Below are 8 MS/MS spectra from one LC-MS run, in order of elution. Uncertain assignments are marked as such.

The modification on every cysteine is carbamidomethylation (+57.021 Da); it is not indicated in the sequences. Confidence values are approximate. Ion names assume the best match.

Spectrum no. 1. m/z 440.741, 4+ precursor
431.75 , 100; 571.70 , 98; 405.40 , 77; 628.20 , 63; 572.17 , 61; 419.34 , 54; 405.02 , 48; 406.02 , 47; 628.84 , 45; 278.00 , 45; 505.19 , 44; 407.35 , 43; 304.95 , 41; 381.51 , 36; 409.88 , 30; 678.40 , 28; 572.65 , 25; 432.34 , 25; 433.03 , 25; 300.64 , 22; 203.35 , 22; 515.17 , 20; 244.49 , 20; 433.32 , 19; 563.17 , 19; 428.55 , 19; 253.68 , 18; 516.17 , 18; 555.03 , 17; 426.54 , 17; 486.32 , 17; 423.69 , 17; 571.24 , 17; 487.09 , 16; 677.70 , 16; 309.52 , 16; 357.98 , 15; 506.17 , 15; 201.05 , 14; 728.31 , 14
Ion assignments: b10++ (571.70), b11++ (628.20), y5+ (505.19), y3+ (304.95), b10+++ (381.51), b9++ (515.17), b12++ (677.70), y6++ (309.52), b3+ (357.98), y5+ isotope (506.17), b13++ (728.31)
Top candidate: N[Deamidated]NKEPSKTELLVTGTK (prob. 0.55); NN[Deamidated]KEPSKTELLVTGTK (prob. 0.35)
Same sequence; the site is what is uncertain.

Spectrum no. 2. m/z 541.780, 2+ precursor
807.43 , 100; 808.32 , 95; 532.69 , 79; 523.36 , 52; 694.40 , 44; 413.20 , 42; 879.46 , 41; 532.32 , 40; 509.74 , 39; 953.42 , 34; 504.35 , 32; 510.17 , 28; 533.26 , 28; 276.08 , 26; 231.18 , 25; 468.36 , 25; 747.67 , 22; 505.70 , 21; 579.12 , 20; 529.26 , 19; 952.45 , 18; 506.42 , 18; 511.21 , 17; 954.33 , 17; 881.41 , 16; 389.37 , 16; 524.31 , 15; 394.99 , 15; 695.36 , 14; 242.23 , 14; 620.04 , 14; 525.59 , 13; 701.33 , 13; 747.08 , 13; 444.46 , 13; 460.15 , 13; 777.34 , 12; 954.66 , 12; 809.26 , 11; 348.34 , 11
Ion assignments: y7+ (807.43), parent-H2O++ (532.69), y6+ (694.40), b7+ (879.46), b4+ (504.35), b2+ (276.08), y8++ (468.36), b3+ (389.37), y6+ isotope (695.36)
Top candidate: FKIDLM[Oxidation]N[Deamidated]GK (prob. 0.98)
Matched intensity: 34%
Bonds covered: 5 of 8
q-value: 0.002

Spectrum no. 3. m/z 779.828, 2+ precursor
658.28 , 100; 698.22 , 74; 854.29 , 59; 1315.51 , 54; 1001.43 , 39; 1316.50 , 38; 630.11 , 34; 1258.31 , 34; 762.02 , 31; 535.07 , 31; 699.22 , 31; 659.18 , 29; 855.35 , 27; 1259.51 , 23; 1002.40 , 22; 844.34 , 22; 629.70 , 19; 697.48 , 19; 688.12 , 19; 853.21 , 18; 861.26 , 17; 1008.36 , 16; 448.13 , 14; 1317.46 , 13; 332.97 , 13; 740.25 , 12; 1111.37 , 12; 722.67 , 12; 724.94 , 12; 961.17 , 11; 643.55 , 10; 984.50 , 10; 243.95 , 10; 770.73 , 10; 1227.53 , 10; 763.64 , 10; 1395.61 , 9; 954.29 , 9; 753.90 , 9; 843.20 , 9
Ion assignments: y12++ (658.28), y6+ (698.22), y8+ (854.29), y12+ (1315.51), y9+ (1001.43), y12+ isotope (1316.50), y11++ (630.11), y11+ (1258.31), y5+ (535.07), y6+ isotope (699.22), y8+ isotope (855.35), y11+ isotope (1259.51), y9+ isotope (1002.40), b8-NH3+ (844.34), b6-NH3+ (688.12), b8+ (861.26), y4+ (448.13), y3+ (332.97), b10+ (1111.37), y13++ (722.67), b2+ (243.95), parent-H2O++ (770.73), b8-H2O+ (843.20)
Top candidate: NEGPCFGVYSN[Deamidated]GEK (prob. 0.95)
Matched intensity: 74%
Bonds covered: 9 of 13
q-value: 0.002

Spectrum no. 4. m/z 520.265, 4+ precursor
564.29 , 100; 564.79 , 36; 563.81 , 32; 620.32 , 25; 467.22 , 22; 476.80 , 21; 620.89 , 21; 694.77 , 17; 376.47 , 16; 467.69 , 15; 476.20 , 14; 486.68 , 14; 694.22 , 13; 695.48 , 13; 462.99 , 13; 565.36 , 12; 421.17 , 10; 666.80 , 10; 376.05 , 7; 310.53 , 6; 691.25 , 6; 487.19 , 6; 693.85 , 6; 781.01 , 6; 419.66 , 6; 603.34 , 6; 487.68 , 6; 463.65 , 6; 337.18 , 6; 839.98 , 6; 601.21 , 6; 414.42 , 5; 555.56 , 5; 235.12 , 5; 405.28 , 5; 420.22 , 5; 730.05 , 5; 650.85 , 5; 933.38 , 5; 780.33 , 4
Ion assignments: y10++ (564.29), b6+ (620.32), b9-H2O++ (467.22), y11++ (620.89), y12++ (694.77), b9++ (476.20), b7+ (691.25), b8++ (419.66), b6-NH3+ (603.34), y13++ (730.05), y14++ (780.33)
Top candidate: GKDFATAFLPNNNN[Deamidated]NKPSK (prob. 0.20); GKDFATAFLPNNNNN[Deamidated]KPSK (prob. 0.20); GKDFATAFLPNN[Deamidated]NNNKPSK (prob. 0.15); GKDFATAFLPN[Deamidated]NNNNKPSK (prob. 0.15)
Same sequence; the site is what is uncertain.

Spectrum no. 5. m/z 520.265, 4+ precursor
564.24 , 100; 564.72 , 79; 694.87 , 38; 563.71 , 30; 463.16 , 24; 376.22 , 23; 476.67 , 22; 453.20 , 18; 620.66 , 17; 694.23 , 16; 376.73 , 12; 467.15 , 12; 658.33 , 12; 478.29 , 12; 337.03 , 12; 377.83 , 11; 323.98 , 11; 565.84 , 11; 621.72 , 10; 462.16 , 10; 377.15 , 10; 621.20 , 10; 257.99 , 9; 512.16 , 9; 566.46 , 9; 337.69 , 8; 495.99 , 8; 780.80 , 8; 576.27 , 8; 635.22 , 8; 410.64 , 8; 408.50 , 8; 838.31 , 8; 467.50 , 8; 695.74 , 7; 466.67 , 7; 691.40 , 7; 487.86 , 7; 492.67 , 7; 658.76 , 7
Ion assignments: -
Top candidate: not identified

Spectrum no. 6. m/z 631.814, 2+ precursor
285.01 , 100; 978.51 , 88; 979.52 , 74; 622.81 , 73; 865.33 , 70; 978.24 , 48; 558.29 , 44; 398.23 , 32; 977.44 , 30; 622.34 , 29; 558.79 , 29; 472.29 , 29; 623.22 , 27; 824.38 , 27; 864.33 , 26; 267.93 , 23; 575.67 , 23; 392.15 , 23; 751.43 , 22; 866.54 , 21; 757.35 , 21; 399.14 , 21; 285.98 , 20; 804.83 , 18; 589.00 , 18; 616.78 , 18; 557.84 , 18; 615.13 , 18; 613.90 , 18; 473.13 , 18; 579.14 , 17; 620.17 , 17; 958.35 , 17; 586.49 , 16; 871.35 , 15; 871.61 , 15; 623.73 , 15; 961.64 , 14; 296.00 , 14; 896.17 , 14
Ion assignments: b2+ (285.01), y9+ (978.51), parent-H2O++ (622.81), y8+ (865.33), y10++ (558.29), b3+ (398.23), y4+ (392.15), y7+ (751.43), y6-H2O+ (620.17), b8+ (958.35), b7+ (871.35)
Top candidate: FHINLMN[Deamidated]SGTK (prob. 0.75); FHIN[Deamidated]LMNSGTK (prob. 0.10)
Same sequence; the site is what is uncertain.

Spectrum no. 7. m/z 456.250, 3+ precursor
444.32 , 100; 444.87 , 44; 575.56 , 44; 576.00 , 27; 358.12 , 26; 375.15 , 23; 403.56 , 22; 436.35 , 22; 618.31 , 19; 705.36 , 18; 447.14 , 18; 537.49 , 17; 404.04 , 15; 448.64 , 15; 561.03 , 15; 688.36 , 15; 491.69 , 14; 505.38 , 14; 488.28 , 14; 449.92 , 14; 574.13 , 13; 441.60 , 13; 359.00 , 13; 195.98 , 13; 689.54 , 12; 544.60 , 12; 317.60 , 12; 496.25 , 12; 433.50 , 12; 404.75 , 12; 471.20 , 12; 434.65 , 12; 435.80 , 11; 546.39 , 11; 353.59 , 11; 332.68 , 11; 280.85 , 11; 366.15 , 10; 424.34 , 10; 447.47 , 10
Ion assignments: y8-H2O++ or b4-H2O+ (444.32), y3+ (358.12), b7++ (375.15), y5+ (618.31), y6+ (705.36), b8++ (448.64), b9++ (505.38), y4+ (471.20)
Top candidate: GKQ[Deamidated]FVTSFLPNK (prob. 0.60)

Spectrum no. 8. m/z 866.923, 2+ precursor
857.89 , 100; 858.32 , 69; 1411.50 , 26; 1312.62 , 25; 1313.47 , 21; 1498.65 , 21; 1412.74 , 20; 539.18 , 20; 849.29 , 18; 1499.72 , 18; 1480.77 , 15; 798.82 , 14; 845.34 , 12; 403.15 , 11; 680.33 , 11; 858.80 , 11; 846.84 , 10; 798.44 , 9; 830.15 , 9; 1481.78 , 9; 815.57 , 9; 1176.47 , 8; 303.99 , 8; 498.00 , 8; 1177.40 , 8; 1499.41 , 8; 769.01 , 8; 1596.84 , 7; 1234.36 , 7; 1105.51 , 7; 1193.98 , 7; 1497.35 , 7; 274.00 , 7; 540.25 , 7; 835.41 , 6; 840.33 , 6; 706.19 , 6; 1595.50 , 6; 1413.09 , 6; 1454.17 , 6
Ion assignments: parent-H2O++ (857.89), y13+ (1411.50), y12+ (1312.62), y12+ isotope (1313.47), y14+ (1498.65), y5+ (539.18), y14-H2O+ (1480.77), y15++ (798.82), b4-H2O+ (403.15), y14-H2O+ isotope (1481.78), b11-H2O+ (1176.47), b3-H2O+ (303.99), b12-NH3+ (1234.36), y5+ isotope (540.25), b8+ (835.41), y13++ (706.19), y15+ (1595.50)
Top candidate: HPSVPFGLMLN[Deamidated]GYGDK (prob. 0.85)
Matched intensity: 53%
Bonds covered: 6 of 15
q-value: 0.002

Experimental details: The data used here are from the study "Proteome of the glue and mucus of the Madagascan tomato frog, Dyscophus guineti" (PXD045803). This sample is of Dyscophus guineti origin. The study asks which proteins give the defensive skin glue of the tomato frog Dyscophus guineti its adhesive properties. Glue (dorsal skin adhesive secretion) and mucus (limb skin secretion) from three adult frogs were compared by label-free shotgun proteomics, searched against a dorsal skin transcriptome. The sample: time: adult. The proteins were cleaved with trypsin. Run on Q Exactive. Fragments were measured at unit resolution, so match them within 0.5 m/z.